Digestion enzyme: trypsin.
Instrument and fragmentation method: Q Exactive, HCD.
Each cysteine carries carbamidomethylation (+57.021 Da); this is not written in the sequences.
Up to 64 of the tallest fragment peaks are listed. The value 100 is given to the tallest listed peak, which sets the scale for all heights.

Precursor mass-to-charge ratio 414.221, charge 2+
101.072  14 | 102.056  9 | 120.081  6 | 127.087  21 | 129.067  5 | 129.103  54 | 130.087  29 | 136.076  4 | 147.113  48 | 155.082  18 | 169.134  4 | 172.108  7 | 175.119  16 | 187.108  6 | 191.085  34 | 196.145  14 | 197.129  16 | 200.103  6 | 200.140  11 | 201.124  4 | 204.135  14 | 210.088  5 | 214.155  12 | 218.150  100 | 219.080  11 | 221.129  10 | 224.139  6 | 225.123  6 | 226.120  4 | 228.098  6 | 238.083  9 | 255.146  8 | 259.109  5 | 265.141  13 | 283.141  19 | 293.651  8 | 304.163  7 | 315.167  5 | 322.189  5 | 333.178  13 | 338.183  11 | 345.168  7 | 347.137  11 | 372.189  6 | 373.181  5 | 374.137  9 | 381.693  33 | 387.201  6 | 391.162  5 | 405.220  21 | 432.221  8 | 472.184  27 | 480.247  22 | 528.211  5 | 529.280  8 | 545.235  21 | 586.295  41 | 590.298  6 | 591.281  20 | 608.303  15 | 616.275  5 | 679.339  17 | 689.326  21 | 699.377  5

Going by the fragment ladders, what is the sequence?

The precursor at m/z 414.221, charge 2+, has a neutral mass of 826.427 Da.

We read the y series from the C-terminus, starting from water plus a proton (19.018):
y1 175.119: +156.101 = R
y2 304.163: +129.044 = E
y3 432.221: +128.058 = Q
y4 529.280: +97.059 = P
y5 586.295: +57.015 = G
y6 699.377: +113.082 = L/I
Taking the last y ion from MH+ leaves 128.06 = Q

This spectrum was matched to QLGPQER, which has a computed mass of 826.430 Da. Caveat: nothing in these steps tells L from I.

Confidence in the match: 99%
Assignments:
586.295: y5
405.220: parent-H2O^2+
175.119: y1
101.072: a1
265.141: y4^2+
214.155: a2
102.056: immonium E
432.221: y3
529.280: y4
293.651: y5^2+
304.163: y2
225.123: b2-NH3
224.139: b2-H2O
699.377: y6